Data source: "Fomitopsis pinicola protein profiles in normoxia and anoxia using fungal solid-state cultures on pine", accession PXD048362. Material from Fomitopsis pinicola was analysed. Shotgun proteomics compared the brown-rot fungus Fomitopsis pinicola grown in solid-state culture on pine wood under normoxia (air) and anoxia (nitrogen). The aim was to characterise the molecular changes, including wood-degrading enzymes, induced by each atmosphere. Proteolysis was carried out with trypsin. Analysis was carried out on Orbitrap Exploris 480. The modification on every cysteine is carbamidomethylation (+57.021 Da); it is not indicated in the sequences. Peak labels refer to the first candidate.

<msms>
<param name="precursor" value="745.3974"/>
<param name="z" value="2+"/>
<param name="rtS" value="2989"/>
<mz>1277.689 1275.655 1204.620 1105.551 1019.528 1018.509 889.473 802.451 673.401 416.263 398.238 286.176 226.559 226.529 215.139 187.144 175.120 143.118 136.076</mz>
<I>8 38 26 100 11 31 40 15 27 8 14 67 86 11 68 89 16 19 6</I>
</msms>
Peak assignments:
175.120	y1 +R
416.263	y3 +QI
673.401	y6 +SGI
802.451	y7 +E
889.473	y8 +S
1018.509	y9 +E
1105.551	y10 +S
1204.620	y11 +V
1275.655	y12 +A
215.139	b2 +TI
286.176	b3 +A
187.144	a2
Ranked matches:
* TIAVSESESGIQIR (confidence 0.99)
Modified residues: none | Chemical formula: C62H108N18O24 | Calculated monoisotopic mass: 1488.7784 Da | Share of listed intensity explained: 77% | Backbone bonds with an ion: 9 of 13 | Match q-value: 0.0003 | Protein match: Ribosomal eL28/Mak16 domain-containing protein (FOMPIDRAFT_1024274, S8E3R2) | Measured neutral mass: 1488.780 Da